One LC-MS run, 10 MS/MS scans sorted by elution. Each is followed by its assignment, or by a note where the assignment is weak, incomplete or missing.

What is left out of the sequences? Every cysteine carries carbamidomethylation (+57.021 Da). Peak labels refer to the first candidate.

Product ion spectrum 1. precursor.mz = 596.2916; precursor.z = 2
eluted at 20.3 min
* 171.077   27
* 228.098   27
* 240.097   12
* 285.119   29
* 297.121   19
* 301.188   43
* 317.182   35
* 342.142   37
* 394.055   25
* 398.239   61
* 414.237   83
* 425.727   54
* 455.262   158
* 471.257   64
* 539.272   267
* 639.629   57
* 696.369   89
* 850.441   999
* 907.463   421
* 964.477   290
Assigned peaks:
  317.18 y3 +P[+15.9949]GK
  414.24 y4 +P
  471.26 y5 +G
  696.37 y7 +PQ
  850.44 y9 +PG
  425.73 y9++
  907.46 y10 +G
  964.48 y11 +G
  539.27 y12++ +P[+15.9949]
  228.10 b3 +GGP[+15.9949]
  285.12 b4 +G
  342.14 b5 +G
  171.08 GP[+15.9949] internal
Candidates, best first:
  GGP[+15.9949]GGPGPQGPP[+15.9949]GK	0.60
  GGP[+15.9949]GGPGP[+15.9949]QGPPGK	0.05
  something unlisted	0.35
The doubt is over which residue is modified.

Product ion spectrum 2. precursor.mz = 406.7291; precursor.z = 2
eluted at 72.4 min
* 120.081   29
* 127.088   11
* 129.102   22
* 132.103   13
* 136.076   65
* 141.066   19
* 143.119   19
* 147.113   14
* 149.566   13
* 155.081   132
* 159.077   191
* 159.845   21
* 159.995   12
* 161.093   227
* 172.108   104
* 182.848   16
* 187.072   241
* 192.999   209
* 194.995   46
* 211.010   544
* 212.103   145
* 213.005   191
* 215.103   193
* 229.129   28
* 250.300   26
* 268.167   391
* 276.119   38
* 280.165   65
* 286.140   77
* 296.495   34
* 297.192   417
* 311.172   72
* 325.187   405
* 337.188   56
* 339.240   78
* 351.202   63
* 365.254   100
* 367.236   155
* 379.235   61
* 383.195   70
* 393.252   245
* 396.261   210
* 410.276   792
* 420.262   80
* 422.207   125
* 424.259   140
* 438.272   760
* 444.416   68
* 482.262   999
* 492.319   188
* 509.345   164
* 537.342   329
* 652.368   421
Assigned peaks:
  161.09 y2 +AA
  276.12 y3 +D
  268.17 b3 +LGP
  325.19 b4 +G
  438.27 b5 +L
  537.34 b6 +V
  652.37 b7 +D
  420.26 b5-H2O
  143.12 a2
  297.19 a4
  410.28 a5
  509.35 a6
  212.10 GPG internal
  286.14 VDA internal
  367.24 PGLV internal
  482.26 PGLVD internal
Candidates, best first:
  LGPGLVDAA	0.95
Chemical formula: C36H61N9O12
Share of listed intensity explained: 59%
Cleavage: one end was not made by the enzyme
Order not shown by the fragments: L1-P3

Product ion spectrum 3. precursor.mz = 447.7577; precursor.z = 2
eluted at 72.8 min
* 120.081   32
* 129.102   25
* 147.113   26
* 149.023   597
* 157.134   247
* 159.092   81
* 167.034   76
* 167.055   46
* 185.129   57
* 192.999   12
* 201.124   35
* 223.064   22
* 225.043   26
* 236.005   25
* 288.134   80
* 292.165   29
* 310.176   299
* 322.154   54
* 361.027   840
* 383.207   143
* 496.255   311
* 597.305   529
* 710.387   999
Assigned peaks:
  147.11 y1 +K
  310.18 y2 +Y
  496.26 y3 +W
  597.31 y4 +T
  710.39 y5 +I
  185.13 b2 +AI
  129.10 y1-H2O
  292.17 y2-H2O
  157.13 a2
  288.13 TW internal
  159.09 imm. W
Candidates, best first:
  AIITWYK	0.99
Chemical formula: C45H67N9O10
Share of listed intensity explained: 58%
Cleavage: one end was not made by the enzyme
Order not shown by the fragments: A1-I2

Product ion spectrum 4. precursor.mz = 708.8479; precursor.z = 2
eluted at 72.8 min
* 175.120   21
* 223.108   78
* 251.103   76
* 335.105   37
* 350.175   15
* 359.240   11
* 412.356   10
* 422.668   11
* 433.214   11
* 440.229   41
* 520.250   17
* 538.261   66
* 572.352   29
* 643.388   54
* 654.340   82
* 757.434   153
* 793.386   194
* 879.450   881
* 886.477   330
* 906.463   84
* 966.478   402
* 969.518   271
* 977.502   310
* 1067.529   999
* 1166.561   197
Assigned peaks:
  175.12 y1 +R
  654.34 y5
  879.45 y7 +PQ
  440.23 y7++
  966.48 y8 +S
  1067.53 y9 +T
  251.10 b2 +SY
  350.18 b3 +V
  538.26 b5 +TS
  433.21 b4-H2O
  520.25 b5-H2O
  223.11 a2
Candidates, best first:
  SYVTSPQGFQFR	0.99
Chemical formula: C65H93N17O19
Share of listed intensity explained: 61%
Cleavage: one end was not made by the enzyme
Order not shown by the fragments: S1-Y2, P6-Q7, G8-F11

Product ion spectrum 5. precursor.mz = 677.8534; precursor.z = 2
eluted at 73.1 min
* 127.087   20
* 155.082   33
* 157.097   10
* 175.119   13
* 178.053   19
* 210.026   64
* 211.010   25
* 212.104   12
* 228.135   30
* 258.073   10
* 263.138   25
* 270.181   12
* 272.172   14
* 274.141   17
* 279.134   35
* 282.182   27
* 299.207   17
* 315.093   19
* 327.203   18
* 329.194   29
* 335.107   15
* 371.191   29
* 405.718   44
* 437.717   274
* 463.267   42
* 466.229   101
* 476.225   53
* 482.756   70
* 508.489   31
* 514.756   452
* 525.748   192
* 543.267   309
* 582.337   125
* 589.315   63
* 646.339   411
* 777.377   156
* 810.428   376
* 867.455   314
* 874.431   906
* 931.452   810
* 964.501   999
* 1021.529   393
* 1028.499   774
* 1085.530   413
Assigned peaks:
  175.12 y1 +R
  272.17 y2 +P
  329.19 y3 +G
  476.23 y4 +M[+15.9949]
  589.32 y5 +L
  646.34 y6 +G
  777.38 y7 +M
  874.43 y8 +P
  437.72 y8++
  931.45 y9 +G
  466.23 y9++
  1028.50 y10 +P
  514.76 y10++
  1085.53 y11 +G
  543.27 y11++
  157.10 b2 +VG
  270.18 b3 +L
  327.20 b4 +G
  582.34 y6-CH4SO
  810.43 y8-CH4SO
  405.72 y8-CH4SO++
  867.46 y9-CH4SO
  964.50 y10-CH4SO
  482.76 y10-CH4SO++
  1021.53 y11-CH4SO
  463.27 b6-H2O
  299.21 a4
  127.09 GP-CO internal
  155.08 GP internal
  212.10 GPG internal
  228.14 GLG internal
Candidates, best first:
  VGLGPGPMGLM[+15.9949]GPR	0.99
Chemical formula: C58H99N17O16S2
Share of listed intensity explained: 93%
Cleavage: one end was not made by the enzyme
Order not shown by the fragments: V1-G2

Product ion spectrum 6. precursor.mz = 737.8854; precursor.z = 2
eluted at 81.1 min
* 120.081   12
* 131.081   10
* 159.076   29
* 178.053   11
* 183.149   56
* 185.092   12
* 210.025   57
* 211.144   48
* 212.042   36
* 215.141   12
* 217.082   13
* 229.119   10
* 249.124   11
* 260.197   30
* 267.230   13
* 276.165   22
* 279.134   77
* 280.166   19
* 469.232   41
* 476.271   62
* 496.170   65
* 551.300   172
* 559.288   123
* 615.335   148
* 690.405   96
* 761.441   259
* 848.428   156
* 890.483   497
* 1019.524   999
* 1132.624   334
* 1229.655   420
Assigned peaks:
  260.20 y2 +LK
  476.27 y4 +SE
  690.41 y6 +TL
  761.44 y7 +A
  890.48 y8 +E
  1019.52 y9 +E
  1229.66 y11 +PL
  615.34 y11++
  159.08 b2 +SA
  131.08 a2
  183.15 PL-CO internal
  185.09 SP internal
  211.14 PL internal
  215.14 TL internal
  217.08 SE internal
  469.23 PLEE internal
Candidates, best first:
  SASPLEEATLSELK	0.99
Chemical formula: C63H107N15O25
Share of listed intensity explained: 71%
Cleavage: one end was not made by the enzyme
Order not shown by the fragments: S1-A2, P4-L5, T9-L10, S11-E12, L13-K14

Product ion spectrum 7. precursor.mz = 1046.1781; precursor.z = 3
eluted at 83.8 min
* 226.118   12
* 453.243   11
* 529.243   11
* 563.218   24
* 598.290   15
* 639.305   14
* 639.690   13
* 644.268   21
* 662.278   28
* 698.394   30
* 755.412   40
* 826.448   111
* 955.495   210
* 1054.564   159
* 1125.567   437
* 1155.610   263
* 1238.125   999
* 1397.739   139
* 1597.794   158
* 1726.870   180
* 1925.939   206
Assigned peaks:
  698.39 y6
  755.41 y7 +G
  826.45 y8 +A
  955.50 y9 +E
  1054.56 y10 +V
  1155.61 y11 +T
  1397.74 y13 +EL
  1597.79 y15 +EA
  1726.87 y16 +E
  1925.94 y18 +QA
  1125.57 y21++ +PQV
  1238.13 y24++ +PGA
  662.28 b7
  644.27 b7-H2O
  226.12 PQ internal
  453.24 PQVQ internal
Candidates, best first:
  VDTGAM[+15.9949]APGAPQVQAEEAELTVEAGHTATLR	0.90
Chemical formula: C131H214N38O49S
Share of listed intensity explained: 98%
Cleavage: one end was not made by the enzyme
Order not shown by the fragments: V1-A7, P8-A10, P11-V13, Q14-A15, E17-A18, E19-L20, H26-R31

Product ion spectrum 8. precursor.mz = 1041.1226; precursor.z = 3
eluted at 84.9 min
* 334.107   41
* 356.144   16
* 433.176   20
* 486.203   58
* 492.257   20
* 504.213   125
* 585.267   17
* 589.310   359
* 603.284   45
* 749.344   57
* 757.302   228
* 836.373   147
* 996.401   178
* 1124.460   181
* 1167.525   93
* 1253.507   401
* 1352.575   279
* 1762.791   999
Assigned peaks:
  492.26 y4
  589.31 y5 +P
  749.34 y6 +C
  836.37 y7 +S
  996.40 y8 +C
  1124.46 y9 +Q
  1253.51 y10 +E
  1352.58 y11 +V
  1762.79 y15
  334.11 b3 +SMD
  433.18 b4 +V
  504.21 b5 +A
  603.28 b6 +V
  486.20 b5-H2O
  585.27 b6-H2O
  356.14 PEE internal
Candidates, best first:
  SMDVAVPEETGQDPALEVEQCSCPPGYR	0.90
Chemical formula: C129H201N35O49S3
Share of listed intensity explained: 90%
Cleavage: one end was not made by the enzyme
Order not shown by the fragments: S1-D3, P7-D13, P14-E17, P25-R28

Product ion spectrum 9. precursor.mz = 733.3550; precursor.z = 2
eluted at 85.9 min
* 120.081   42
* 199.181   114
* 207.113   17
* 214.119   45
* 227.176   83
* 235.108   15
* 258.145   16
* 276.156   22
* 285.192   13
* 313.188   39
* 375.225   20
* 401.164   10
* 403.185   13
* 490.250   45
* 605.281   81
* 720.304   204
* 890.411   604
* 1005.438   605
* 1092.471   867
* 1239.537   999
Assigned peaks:
  276.16 y2 +EK
  375.23 y3 +V
  490.25 y4 +D
  605.28 y5 +D
  720.30 y6 +D
  890.41 y8 +GL
  1005.44 y9 +D
  1092.47 y10 +S
  1239.54 y11 +F
  227.18 b2 +LL
  258.15 y2-H2O
  199.18 a2
  207.11 FS-CO internal
  235.11 FS internal
  401.16 DGLD internal
  120.08 imm. F
Candidates, best first:
  LLFSDGLDDDVEK	0.99
Chemical formula: C64H100N14O25
Share of listed intensity explained: 97%
Cleavage: one end was not made by the enzyme
Order not shown by the fragments: G6-L7, E12-K13

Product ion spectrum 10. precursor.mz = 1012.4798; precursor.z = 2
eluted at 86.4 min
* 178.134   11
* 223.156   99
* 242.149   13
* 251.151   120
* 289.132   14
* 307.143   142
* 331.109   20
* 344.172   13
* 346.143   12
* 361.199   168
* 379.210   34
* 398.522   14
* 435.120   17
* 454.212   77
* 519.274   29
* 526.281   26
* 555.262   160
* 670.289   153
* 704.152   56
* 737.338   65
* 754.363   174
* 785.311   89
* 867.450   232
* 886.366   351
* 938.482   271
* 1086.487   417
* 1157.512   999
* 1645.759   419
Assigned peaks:
  307.14 y2 +CK
  454.21 y3 +F
  555.26 y4 +T
  670.29 y5 +D
  785.31 y6 +D
  886.37 y7 +T
  1086.49 y9 +SI
  1157.51 y10 +A
  1645.76 y14
  251.15 b2 +HL
  379.21 b3 +Q
  526.28 b4 +F
  754.36 b6 +NN
  867.45 b7 +I
  938.48 b8 +A
  289.13 y2-H2O
  361.20 b3-H2O
  737.34 b6-NH3
  223.16 a2
  242.15 LQ internal
Candidates, best first:
  HLQFNNIASITDDTFCK	0.99
Chemical formula: C88H134N24O29S
Share of listed intensity explained: 96%
Cleavage: one end was not made by the enzyme
Order not shown by the fragments: H1-L2, S9-I10, C16-K17

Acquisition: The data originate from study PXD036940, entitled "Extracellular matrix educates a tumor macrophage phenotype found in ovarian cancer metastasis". Biological source: Homo sapiens. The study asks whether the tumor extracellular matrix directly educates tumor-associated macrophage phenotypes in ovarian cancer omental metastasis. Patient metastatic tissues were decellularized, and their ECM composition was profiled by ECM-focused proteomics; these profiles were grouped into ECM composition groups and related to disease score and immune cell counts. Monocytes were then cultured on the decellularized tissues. Decellularized tissue sections; ECM enriched, solubilized in 8 M urea, reduced, alkylated, Lys-C and trypsin digested; label-free nanoUPLC-MS/MS (Orbitrap), Mascot search. Sample conditions: clinical group: ovarian cancer metastasis; extract: ECM enrichment, urea solubilization, trypsin digest. Digestion protease: trypsin. Instrument = Q Exactive.